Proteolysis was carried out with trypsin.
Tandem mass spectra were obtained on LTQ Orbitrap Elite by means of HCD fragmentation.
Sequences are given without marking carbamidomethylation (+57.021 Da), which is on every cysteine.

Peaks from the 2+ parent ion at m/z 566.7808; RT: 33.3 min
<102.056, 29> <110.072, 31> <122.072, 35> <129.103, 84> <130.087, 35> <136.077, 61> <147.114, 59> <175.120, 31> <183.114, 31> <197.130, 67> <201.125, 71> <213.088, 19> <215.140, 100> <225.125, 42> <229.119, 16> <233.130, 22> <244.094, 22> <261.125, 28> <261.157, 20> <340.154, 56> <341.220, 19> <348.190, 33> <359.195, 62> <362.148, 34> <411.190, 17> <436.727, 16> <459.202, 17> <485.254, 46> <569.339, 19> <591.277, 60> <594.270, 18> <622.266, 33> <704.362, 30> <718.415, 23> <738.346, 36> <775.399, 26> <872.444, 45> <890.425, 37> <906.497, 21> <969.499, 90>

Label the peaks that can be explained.
147.114 = y1 +K | 261.157 = y2 +N | 348.190 = y3 +S | 591.277 = y5 +NE | 704.362 = y6 +I | 775.399 = y7 +A | 890.425 = y8 +D | 129.103 = y1-H2O | 130.087 = y1-NH3 | 225.125 = b2-H2O | 340.154 = b3-H2O | 411.190 = b4-H2O | 102.056 = a1 | 215.140 = a2

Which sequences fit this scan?
ELDAINESNK (prob. 99%)

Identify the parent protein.
Bfr1p (BFR1, Q5AMT7), residues 203 to 212.

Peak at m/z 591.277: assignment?
m/z 591.277, ion y5, the last 5 residues (NESNK), charge 1+.

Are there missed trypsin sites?
Zero missed sites.